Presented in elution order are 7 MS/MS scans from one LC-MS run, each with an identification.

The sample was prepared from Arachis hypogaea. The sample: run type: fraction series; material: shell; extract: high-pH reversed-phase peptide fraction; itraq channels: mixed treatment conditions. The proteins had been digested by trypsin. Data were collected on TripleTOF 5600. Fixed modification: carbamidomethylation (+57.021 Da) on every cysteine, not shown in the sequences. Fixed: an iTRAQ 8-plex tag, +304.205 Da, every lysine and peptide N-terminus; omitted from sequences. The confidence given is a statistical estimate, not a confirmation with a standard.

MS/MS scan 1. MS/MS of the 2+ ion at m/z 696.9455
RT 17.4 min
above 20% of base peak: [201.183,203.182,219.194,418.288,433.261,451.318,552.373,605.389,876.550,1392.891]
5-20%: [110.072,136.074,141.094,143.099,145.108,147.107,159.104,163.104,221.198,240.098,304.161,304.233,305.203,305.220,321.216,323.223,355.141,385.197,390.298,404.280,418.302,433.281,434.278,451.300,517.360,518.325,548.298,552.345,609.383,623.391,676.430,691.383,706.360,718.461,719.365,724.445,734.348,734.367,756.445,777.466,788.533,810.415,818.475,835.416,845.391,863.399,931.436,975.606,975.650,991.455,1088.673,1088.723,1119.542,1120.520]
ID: IVGTLGPK
Estimated confidence: 0.90
Molecular formula: C50[13C]14H113N15[15N]2O16
Calculated monoisotopic mass: 1391.8962 Da
Intensity explained: 14%
Precursor neutral mass: 1391.876 Da
Annotated peaks:
390.298	a1
418.302	b1
451.318	y1
517.360	b2
605.389	y3
788.533	b5
876.550	y6
975.606	y7

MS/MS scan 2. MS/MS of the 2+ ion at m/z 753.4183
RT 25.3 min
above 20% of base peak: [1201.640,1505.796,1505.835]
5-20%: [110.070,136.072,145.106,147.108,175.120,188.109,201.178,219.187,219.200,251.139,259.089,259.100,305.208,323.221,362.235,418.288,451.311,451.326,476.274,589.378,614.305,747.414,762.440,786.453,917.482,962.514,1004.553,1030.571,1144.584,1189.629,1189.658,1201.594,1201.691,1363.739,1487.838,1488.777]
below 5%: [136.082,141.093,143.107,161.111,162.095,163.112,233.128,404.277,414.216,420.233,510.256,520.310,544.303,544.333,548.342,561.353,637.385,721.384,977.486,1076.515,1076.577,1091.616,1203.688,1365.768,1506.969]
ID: GNLMLELQQR
Estimated confidence: 0.90
Molecular formula: C57[13C]7H112N19[15N]O19S
Calculated monoisotopic mass: 1504.8339 Da
Intensity explained: 28%
Precursor neutral mass: 1504.822 Da
Annotated peaks:
175.120	y1
362.235	b1
414.216	y3-NH3
476.274	b2
786.453	y6
917.482	y7
962.514	b6
1030.571	y8
1203.688	b8
1505.835	precursor

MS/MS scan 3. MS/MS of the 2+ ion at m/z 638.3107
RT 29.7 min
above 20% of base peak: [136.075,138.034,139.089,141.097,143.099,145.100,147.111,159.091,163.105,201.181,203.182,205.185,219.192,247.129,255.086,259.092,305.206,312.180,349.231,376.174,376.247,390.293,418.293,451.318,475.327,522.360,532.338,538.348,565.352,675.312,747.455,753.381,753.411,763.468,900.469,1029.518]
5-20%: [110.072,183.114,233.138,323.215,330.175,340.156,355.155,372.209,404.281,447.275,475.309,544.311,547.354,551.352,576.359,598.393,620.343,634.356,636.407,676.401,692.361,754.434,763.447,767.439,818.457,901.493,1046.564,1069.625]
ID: VETEHEDI
Estimated confidence: 0.90
Molecular formula: C47[13C]7H86N13[15N]O21
Calculated monoisotopic mass: 1274.6297 Da
Intensity explained: 11%
Precursor neutral mass: 1274.607 Da
Annotated peaks:
110.072	imm H
247.129	y2
376.174	y3
404.281	b1
900.469	b5
1029.518	b6

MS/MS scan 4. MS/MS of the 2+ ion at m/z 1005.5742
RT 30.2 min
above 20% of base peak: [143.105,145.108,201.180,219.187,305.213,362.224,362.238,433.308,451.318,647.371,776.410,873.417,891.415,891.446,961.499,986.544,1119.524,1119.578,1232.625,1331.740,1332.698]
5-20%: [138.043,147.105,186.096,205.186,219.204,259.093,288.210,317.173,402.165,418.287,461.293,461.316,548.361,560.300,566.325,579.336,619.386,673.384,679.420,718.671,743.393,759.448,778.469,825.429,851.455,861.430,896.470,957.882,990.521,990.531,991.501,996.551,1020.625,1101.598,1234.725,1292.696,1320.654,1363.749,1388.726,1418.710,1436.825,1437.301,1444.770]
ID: GVGEEDVEIVLDK
Estimated confidence: 0.99
Molecular formula: C74[13C]14H148N20[15N]2O30
Calculated monoisotopic mass: 2009.1142 Da
Intensity explained: 32%
Precursor neutral mass: 2009.134 Da
Annotated peaks:
305.213	whole tag
362.238	b1
433.308	a2
451.318	y1
647.371	b4
673.384	y9-H2O++
679.420	y3
776.410	b5
873.417	b6-H2O
891.446	b6
990.521	b7
996.551	precursor-H2O++
1020.625	y6
1232.625	b9
1234.725	y8
1363.749	y9
1444.770	b11

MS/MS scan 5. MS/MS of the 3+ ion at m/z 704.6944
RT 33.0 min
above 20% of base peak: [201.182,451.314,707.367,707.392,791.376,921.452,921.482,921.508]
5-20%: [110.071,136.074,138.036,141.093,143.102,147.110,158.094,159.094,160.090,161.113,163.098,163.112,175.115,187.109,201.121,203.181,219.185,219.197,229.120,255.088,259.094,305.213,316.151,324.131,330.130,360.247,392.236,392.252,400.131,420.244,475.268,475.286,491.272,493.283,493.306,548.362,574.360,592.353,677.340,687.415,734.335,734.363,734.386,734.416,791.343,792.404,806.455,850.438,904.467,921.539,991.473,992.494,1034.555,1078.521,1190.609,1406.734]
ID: STVDVDLSSLGGGMNISR
Estimated confidence: 0.99
Molecular formula: C80[13C]7H150N25[15N]O32S
Calculated monoisotopic mass: 2111.0835 Da
Intensity explained: 39%
Taxon: Arachis hypogaea
Precursor neutral mass: 2111.061 Da
Annotated peaks:
158.094	y1-NH3
305.213	whole tag
316.151	int(TVD)
330.130	int(DVD)
392.252	b1
475.286	b2-H2O
493.283	b2
574.360	b3-H2O
592.353	b3
677.340	y6
707.392	b4
734.363	y7
791.376	y8
806.455	b5
904.467	y9
921.482	b6
1034.555	b7
1078.521	y11
1190.609	b9-H2O

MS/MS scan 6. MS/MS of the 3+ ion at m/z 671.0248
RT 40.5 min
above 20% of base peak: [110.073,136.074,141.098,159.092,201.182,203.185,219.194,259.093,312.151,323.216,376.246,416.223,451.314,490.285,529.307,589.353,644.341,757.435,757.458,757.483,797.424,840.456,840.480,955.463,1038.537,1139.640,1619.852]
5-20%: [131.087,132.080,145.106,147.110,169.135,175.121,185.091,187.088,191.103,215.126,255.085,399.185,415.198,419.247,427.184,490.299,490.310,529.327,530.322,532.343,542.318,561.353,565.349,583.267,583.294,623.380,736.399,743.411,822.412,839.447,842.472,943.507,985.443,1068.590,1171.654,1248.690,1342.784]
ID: AGGVPAWLDPVDIPSGR
Estimated confidence: 0.99
Molecular formula: C84[13C]7H143N24[15N]O26
Calculated monoisotopic mass: 2010.0841 Da
Intensity explained: 36%
Precursor neutral mass: 2010.053 Da
Annotated peaks:
159.092	imm W
175.121	y1
376.246	b1
415.198	int(WLD)
416.223	y4
427.184	int(DPVD)
490.299	b3
529.307	y5
583.294	int(PAWLD)
589.353	b4
644.341	y6
743.411	y7
757.458	b6
840.456	y8
1068.590	y10
1171.654	b9

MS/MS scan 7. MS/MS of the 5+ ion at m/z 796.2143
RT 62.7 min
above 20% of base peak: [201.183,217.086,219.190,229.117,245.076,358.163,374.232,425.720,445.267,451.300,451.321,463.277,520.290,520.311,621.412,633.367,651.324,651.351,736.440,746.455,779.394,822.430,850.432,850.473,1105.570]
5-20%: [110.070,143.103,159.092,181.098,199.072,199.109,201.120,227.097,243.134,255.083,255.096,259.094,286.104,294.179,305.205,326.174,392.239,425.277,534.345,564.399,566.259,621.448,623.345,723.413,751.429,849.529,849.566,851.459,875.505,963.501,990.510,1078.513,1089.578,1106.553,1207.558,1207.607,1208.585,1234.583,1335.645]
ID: SAGMQAIDEIVPTLLHALEDDETSDTALDGLK
Estimated confidence: 0.90
Molecular formula: C157[13C]14H282N42[15N]2O61S
Calculated monoisotopic mass: 3976.0448 Da
Intensity explained: 41%
Precursor neutral mass: 3976.035 Da
Annotated peaks:
110.070	imm H
392.239	b1
425.277	y5++
445.267	b2-H2O
451.321	y1
463.277	b2
520.311	b3
564.399	y2
621.412	y3
623.345	a4
633.367	int(PTLLHA)
651.351	b4
736.440	y4
779.394	b5
849.529	y5
850.432	b6
963.501	b7
1207.607	b9